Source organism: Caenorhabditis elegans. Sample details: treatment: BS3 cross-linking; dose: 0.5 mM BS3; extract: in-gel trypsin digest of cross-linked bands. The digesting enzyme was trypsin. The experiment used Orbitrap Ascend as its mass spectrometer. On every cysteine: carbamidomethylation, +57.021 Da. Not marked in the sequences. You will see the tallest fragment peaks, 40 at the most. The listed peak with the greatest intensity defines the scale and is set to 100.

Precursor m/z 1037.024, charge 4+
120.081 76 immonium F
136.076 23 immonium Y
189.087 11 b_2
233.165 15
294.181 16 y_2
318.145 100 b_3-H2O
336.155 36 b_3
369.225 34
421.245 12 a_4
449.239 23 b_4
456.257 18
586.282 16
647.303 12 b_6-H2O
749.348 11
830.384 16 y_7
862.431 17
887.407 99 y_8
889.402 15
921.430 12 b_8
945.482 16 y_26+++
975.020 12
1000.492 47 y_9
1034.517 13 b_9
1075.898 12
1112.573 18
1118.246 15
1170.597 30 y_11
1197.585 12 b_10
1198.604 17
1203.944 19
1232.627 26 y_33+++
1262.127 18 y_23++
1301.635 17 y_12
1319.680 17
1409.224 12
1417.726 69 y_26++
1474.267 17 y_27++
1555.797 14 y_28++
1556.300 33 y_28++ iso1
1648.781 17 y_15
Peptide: STFLSEQQLYLPTLGIENKPHVAFEMGLLGNSGMFFK picked at isotope +1
Confidence in the match: 90%
Mods: none
Chemical formula: C191H291N45O54S2
Explained intensity: 76%
Protein: Condensin complex subunit dpy-26 (dpy-26, G5EGE9)
Residues whose order the peaks leave open: S1-T2, S5-Q8, P12-L14, G15-V22, A23-E25, G27-L28, N31-F35, F36-K37